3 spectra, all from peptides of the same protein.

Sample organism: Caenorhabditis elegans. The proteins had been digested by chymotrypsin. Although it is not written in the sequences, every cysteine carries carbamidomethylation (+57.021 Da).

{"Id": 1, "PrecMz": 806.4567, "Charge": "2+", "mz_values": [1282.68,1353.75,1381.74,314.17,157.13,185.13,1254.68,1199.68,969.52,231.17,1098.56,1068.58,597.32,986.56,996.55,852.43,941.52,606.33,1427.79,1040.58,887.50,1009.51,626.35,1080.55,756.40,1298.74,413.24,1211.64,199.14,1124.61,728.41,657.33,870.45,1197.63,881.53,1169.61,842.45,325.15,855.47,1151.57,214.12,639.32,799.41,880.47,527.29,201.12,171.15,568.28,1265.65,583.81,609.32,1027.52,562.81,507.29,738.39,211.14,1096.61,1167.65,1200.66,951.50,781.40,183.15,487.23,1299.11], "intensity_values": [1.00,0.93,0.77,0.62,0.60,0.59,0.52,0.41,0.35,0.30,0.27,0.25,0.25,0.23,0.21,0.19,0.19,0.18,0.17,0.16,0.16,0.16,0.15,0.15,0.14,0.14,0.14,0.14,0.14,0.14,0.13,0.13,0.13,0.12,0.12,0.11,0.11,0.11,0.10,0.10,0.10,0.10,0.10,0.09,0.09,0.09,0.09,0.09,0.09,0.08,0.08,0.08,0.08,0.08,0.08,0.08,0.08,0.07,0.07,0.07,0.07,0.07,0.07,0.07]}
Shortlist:
1. AIEVNVVRDQSAVVL - 99%
Ion assignments:
1282.68	b12
1353.75	a13
1381.74	b13
314.17	b3
157.13	a2
185.13	b2
1254.68	a12
1199.68	y11
231.17	y2
597.32	b11-H2O^2
986.56	y9
996.55	b9
606.33	b11^2
1427.79	y13
887.50	y8
626.35	b6
1298.74	y12
413.24	b4
1211.64	b11
199.14	int VV
1124.61	b10
881.53	b8
214.12	int VN
527.29	b5
171.15	int VV-CO
1265.65	b12-NH3
609.32	b6-NH3
562.81	b10^2
1096.61	a10
487.23	int RDQS

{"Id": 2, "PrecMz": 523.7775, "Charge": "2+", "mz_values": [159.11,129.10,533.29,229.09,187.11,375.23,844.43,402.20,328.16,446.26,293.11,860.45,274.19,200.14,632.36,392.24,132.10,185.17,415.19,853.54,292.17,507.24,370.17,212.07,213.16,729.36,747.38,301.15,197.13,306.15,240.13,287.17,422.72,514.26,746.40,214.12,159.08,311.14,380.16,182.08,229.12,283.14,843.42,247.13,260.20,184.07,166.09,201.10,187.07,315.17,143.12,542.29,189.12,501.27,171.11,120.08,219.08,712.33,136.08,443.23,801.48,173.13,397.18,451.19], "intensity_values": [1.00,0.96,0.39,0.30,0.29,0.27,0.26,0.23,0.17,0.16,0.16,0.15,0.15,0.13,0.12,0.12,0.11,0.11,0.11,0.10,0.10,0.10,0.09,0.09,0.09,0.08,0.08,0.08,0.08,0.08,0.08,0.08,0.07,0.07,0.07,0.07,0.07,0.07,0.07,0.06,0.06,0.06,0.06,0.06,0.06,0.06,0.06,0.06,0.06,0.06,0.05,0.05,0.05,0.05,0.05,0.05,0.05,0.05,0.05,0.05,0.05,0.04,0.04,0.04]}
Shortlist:
1. SVNNVSAKDL - 99%
Ion assignments:
159.11	a2
533.29	y5
187.11	b2
375.23	y3
402.20	int SAKD
328.16	int VNN
446.26	y4
860.45	y8
632.36	y6
132.10	y1
415.19	b4
301.15	b3
287.17	int SAK
514.26	b5
746.40	y7
229.12	y2-H2O
283.14	b3-H2O
843.42	y8-NH3
247.13	y2
315.17	int AKD
397.18	b4-H2O

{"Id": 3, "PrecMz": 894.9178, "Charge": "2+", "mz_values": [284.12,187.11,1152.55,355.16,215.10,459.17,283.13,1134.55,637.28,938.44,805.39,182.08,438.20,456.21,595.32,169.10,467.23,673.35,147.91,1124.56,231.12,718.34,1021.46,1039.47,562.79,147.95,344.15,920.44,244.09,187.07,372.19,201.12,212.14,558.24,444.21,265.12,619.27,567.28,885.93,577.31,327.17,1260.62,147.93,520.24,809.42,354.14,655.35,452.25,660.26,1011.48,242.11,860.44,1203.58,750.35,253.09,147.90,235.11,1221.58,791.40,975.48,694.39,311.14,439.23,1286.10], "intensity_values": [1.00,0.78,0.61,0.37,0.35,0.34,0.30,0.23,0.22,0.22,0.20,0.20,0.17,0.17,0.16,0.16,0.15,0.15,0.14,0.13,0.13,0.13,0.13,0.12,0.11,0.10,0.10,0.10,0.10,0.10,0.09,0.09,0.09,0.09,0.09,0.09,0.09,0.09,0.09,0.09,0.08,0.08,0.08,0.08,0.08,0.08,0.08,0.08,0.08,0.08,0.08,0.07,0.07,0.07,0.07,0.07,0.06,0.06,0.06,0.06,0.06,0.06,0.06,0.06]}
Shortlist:
1. DVEDVKHDTLPADATY - 99%
Ion assignments:
284.12	int PAD
187.11	a2
1152.55	b10
355.16	int PADA
215.10	b2
459.17	b4
283.13	y2
1134.55	b10-H2O
637.28	y6
805.39	b7-H2O
182.08	y1
456.21	int PADAT
169.10	int PA
467.23	int HDTL
1124.56	a10
718.34	b13^2
1021.46	b9-H2O
1039.47	b9
344.15	b3
187.07	int AD
558.24	b5
265.12	y2-H2O
619.27	y6-H2O
520.24	b9^2
354.14	int HDT
253.09	int HD

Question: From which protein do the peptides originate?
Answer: Peptidase_M16 domain-containing protein (ucr-2.1, G5EDD1).

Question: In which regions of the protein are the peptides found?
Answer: AIEVNVVRDQSAVVL (121-135), DVEDVKHDTLPADATY (150-165), SVNNVSAKDL (192-201).

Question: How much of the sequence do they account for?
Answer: The protein has 424 residues and they cover 41 of them (10%).